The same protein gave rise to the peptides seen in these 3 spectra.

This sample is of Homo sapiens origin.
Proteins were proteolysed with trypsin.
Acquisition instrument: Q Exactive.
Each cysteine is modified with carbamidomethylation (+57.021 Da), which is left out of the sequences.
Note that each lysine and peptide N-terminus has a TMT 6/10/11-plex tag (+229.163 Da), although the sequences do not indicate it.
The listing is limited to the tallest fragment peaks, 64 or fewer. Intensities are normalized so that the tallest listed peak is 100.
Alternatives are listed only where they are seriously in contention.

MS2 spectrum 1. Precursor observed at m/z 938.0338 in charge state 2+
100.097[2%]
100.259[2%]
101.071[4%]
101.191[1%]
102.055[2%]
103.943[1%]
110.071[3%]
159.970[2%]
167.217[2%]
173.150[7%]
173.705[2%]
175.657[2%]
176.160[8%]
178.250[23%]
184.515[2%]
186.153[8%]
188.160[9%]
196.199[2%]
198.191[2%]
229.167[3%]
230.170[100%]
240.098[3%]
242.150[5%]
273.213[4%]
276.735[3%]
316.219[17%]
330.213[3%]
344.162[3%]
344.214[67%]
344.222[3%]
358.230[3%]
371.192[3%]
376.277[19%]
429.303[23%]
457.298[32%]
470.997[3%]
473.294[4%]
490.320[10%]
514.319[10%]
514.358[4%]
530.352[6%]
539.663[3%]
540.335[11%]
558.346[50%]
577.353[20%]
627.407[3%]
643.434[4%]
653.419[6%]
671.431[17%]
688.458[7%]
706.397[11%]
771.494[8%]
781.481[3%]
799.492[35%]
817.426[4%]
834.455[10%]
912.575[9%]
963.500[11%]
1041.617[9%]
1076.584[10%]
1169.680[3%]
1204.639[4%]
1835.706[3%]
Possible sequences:
#1 NLTLQLEQESNK (high, 99%)
Annotation: 101.07 = imm. Q | 102.06 = imm. E | 230.17 = cleaved tag | 242.15 = internal LQ | 316.22 = a1 | 344.21 = b1 | 371.19 = internal QLE | 376.28 = y1 | 429.30 = a2 | 457.30 = b2 | 473.29 = y2-NH3 | 490.32 = y2 | 530.35 = a3 | 540.34 = b3-H2O | 558.35 = b3 | 577.35 = y3 | 643.43 = a4 | 653.42 = b4-H2O | 671.43 = b4 | 706.40 = y4 | 771.49 = a5 | 781.48 = b5-H2O | 799.49 = b5 | 817.43 = y5-NH3 | 834.46 = y5 | 912.58 = b6 | 963.50 = y6 | 1041.62 = b7 | 1076.58 = y7 | 1169.68 = b8 | 1204.64 = y8

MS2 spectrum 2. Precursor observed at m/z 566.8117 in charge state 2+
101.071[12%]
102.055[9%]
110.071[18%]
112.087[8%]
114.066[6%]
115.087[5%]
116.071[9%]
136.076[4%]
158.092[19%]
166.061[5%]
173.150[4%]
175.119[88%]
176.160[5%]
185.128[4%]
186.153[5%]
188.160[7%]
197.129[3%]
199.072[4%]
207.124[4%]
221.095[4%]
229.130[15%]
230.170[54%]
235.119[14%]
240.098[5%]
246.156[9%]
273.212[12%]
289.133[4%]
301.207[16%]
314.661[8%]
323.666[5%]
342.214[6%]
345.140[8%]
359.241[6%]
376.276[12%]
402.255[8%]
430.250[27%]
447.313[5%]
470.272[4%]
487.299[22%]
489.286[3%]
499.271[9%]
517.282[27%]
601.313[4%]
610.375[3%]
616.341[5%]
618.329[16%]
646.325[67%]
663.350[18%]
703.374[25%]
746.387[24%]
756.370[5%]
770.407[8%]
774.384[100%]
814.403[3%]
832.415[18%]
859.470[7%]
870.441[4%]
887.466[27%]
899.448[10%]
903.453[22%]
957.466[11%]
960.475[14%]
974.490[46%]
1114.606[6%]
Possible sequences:
#1 AESEQLAR (high, 99%)
Annotation: 101.07 = imm. Q | 102.06 = imm. E | 112.09 = imm. R-NH3 | 158.09 = y1-NH3 | 175.12 = y1 | 185.13 = internal LA | 229.13 = y2-NH3 | 230.17 = cleaved tag | 246.16 = y2 | 273.21 = a1 | 301.21 = b1 | 342.21 = y3-NH3 | 345.14 = internal SEQ | 359.24 = y3 | 402.26 = a2 | 430.25 = b2 | 470.27 = y4-NH3 | 487.30 = y4 | 489.29 = a3 | 499.27 = b3-H2O | 517.28 = b3 | 616.34 = y5 | 618.33 = a4 | 646.33 = b4 | 703.37 = y6 | 746.39 = a5 | 756.37 = b5-H2O | 774.38 = b5 | 814.40 = y7-H2O | 832.42 = y7 | 859.47 = a6 | 870.44 = b6-NH3 | 887.47 = b6

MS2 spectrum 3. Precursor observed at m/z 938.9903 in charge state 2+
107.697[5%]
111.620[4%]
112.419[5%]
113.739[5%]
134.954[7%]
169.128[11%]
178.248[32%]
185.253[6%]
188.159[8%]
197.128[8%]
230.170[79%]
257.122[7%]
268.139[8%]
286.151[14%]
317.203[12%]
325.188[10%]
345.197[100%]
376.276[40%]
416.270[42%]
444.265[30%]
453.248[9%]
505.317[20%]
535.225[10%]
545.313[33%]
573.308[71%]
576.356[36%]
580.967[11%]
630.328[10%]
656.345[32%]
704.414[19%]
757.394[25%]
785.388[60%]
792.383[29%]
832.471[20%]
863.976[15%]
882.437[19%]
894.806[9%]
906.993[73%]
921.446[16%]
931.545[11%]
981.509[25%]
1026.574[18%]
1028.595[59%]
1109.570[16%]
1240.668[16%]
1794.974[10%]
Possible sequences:
#1 DVEM(ox)EPVQQAEK (high, 99%)
Annotation: 197.13 = internal PV | 230.17 = cleaved tag | 317.20 = a1 | 325.19 = internal PVQ | 345.20 = b1 | 376.28 = y1 | 416.27 = a2 | 444.27 = b2 | 453.25 = internal PVQQ | 505.32 = y2 | 545.31 = a3 | 573.31 = b3 | 576.36 = y3 | 656.35 = b4-CH4SO | 704.41 = y4 | 785.39 = b5-CH4SO | 832.47 = y5 | 882.44 = b6-CH4SO | 906.99 = prec-CH4SO 2+ | 931.55 = y6 | 981.51 = b7-CH4SO | 1028.60 = y7 | 1109.57 = b8-CH4SO | 1240.67 = y9-CH4SO

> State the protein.
Rho-associated protein kinase 1 (ROCK1, Q13464).

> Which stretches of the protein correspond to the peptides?
NLTLQLEQESNK (771-782), AESEQLAR (899-906), DVEMEPVQQAEK (1209-1220).

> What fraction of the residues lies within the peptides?
The peptides cover 32 of the 1354 residues, i.e. 2%.